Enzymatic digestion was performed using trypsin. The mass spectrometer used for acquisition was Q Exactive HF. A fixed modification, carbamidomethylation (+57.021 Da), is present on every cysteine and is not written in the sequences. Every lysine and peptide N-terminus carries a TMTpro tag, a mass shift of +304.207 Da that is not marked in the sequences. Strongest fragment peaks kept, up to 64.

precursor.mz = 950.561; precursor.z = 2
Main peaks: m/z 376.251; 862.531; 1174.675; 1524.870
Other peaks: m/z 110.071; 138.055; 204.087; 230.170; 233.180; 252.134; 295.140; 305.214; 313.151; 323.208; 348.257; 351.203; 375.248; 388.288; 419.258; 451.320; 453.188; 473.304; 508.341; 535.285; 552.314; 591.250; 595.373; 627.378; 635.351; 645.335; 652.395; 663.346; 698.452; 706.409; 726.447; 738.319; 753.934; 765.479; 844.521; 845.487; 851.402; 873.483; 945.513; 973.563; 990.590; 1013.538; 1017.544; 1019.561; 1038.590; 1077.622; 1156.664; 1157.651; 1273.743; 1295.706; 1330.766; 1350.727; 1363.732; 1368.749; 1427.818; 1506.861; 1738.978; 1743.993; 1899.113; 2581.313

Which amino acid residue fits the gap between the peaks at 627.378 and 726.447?
The difference is 99.069, which corresponds to valine (V), residue mass 99.068.

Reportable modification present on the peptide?
No, none to report.

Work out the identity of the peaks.
m/z 451.320: y1 +K
m/z 508.341: y2 +G
m/z 595.373: y3 +S
m/z 652.395: y4 +G
m/z 765.479: y5 +I
m/z 862.531: y6 +P
m/z 990.590: y7 +Q
m/z 1077.622: y8 +S
m/z 1174.675: y9 +P
m/z 1273.743: y10 +V
m/z 1330.766: y11 +G
m/z 1427.818: y12 +P
m/z 1524.870: y13 +P
m/z 376.251: b1 +A
m/z 473.304: b2 +P
m/z 627.378: b4 +PG
m/z 726.447: b5 +V
m/z 1038.590: b8 +PSQ
m/z 844.521: y6-H2O
m/z 973.563: y7-NH3
m/z 1156.664: y9-H2O
m/z 1157.651: y9-NH3
m/z 1506.861: y13-H2O
m/z 753.934: y13-H2O++
m/z 348.257: a1
m/z 698.452: a5
m/z 252.134: int. PPG
m/z 295.140: int. PSQ-H2O
m/z 313.151: int. PSQ
m/z 351.203: int. PPGV
m/z 535.285: int. PPGVPS
m/z 305.214: tag ion

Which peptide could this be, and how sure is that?
APPGVPSQPIGSGK
ID confidence: almost certain, 99%

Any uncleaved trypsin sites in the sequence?
Zero.

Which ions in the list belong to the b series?
b1, b2, b4, b5 and b8.

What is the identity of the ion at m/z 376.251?
The signal at m/z 376.251 is annotated b1: the first residue (A), charge 1+.

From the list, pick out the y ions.
y1, y2, y3, y4, y5, y6, y7, y8, y9, y10, y11, y12 and y13.